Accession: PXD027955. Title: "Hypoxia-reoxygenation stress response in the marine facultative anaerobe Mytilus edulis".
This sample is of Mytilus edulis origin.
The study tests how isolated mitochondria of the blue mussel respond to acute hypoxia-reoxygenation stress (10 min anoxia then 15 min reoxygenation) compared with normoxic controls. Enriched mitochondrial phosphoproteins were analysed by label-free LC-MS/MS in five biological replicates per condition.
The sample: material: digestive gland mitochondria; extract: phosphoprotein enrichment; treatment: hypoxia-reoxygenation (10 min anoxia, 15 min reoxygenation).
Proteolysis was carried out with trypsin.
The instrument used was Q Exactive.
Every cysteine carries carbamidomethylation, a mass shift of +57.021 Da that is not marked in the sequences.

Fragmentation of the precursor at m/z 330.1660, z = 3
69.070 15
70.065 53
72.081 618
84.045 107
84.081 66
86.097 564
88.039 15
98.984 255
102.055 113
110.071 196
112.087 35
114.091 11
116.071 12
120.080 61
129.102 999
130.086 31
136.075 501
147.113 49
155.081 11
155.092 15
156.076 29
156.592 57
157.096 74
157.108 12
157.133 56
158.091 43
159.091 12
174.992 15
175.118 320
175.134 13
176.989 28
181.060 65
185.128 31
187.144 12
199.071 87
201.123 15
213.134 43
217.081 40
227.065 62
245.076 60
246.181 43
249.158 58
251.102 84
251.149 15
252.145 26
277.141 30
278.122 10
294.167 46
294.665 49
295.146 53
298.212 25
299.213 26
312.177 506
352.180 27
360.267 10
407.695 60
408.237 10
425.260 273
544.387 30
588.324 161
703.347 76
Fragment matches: 129.102 a2; 72.081 imm. V; 86.097 imm. L/I; 312.177 y2; 136.075 imm. Y; 175.118 y1; 425.260 y3; 110.071 imm. H; 588.324 y4; 102.055 imm. E; 84.045 imm. E-H2O; 703.347 y5; 157.096 b2; 227.065 int(ED-H2O); 245.076 int(ED); 156.592 y2(2+); 294.665 y4(2+); 294.167 y2-H2O; 213.134 y3(2+); 158.091 y1-NH3; 217.081 int(ED-CO); 112.087 imm. R-NH3; 352.180 y5(2+); 88.039 imm. D; 251.149 int(IH); 157.108 y1-H2O; 408.237 y3-NH3
Assignment: GVEDYIHR 0.99
Mods: none
Formula: C43H65N13O14
Theoretical neutral mass: 987.4774 Da
Precursor mass error: -1.2 ppm
Intensity explained: 78%
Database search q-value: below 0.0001
Source protein: RNA helicase (MEDL_34609, A0A8S3SL76)
Residues: 589-596
Protein's organism: Mytilus edulis